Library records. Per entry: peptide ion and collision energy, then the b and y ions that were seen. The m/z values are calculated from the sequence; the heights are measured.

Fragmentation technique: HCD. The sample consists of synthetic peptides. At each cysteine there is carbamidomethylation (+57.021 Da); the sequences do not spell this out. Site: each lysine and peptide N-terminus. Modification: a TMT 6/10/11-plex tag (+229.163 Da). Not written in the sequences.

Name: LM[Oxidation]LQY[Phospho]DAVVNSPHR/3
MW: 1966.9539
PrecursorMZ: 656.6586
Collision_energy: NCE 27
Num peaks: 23
175.119 19 y1
305.656 6 y5^2+
312.178 3 y2
343.254 6 b1
355.191 27 y6^2+
404.725 13 y7^2+
409.231 27 y3
440.243 8 y8^2+
490.290 16 b2
496.263 22 y4
603.374 19 b3
610.306 92 y5
709.374 100 y6
731.432 37 b4
808.442 29 y7
879.480 10 y8
897.428 8 b13^2+
974.462 4 b5
994.506 12 y9
1089.489 13 b6
1160.526 39 b7
1237.536 7 y10
1259.594 18 b8

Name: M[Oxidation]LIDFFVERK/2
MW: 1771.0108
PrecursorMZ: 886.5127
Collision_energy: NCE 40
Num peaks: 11
376.276 92 y1
377.206 21 b1
490.290 10 b2
527.816 49 y6^2+
532.377 31 y2
661.419 8 y3
907.556 11 y5
1054.625 100 y6
1169.652 28 y7
1282.736 24 y8
1395.820 22 y9

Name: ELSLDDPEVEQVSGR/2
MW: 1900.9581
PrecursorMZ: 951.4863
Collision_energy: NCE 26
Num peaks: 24
175.119 2 y1
232.140 1 y2
319.172 3 y3
359.213 11 b1
472.297 10 b2
546.299 7 y5
559.329 6 b3
672.413 4 b4
675.342 2 y6
774.410 5 y7
787.440 29 b5
902.467 95 b6
903.453 21 y8
1000.506 100 y9
1115.533 21 y10
1128.562 6 b8
1227.631 3 b9
1230.560 5 y11
1343.644 4 y12
1356.673 5 b10
1430.676 6 y13
1484.732 2 b11
1543.760 5 y14
1583.800 2 b12

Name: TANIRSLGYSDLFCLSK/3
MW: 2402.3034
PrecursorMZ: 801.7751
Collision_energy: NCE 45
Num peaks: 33
331.218 19 b1
376.276 47 y1
393.245 11 b5^2+
402.255 19 b2
436.761 4 b6^2+
463.308 66 y2
493.303 1 b7^2+
516.298 51 b3
521.814 4 b8^2+
576.392 29 y3
603.346 3 b9^2+
629.382 24 b4
646.862 7 b10^2+
681.352 2 y9^2+
704.375 100 b11^2+
736.422 25 y4
760.917 11 b12^2+
785.483 4 b5
834.451 6 b13^2+
872.515 1 b6
883.491 13 y5
914.467 1 b14^2+
985.599 1 b7
996.575 8 y6
1014.525 1 b16^2+
1042.621 2 b8
1111.602 2 y7
1198.634 2 y8
1292.716 2 b10
1407.743 25 b11
1418.719 2 y10
1520.827 2 b12
1667.895 1 b13

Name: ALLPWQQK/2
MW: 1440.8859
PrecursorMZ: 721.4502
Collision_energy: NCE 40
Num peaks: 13
301.207 100 b1
376.276 23 y1
414.291 99 b2
504.334 22 y2
527.375 43 b3
624.428 2 b4
632.393 18 y3
810.508 2 b5
818.472 10 y4
915.525 35 y5
938.566 1 b6
1028.609 4 y6
1141.693 1 y7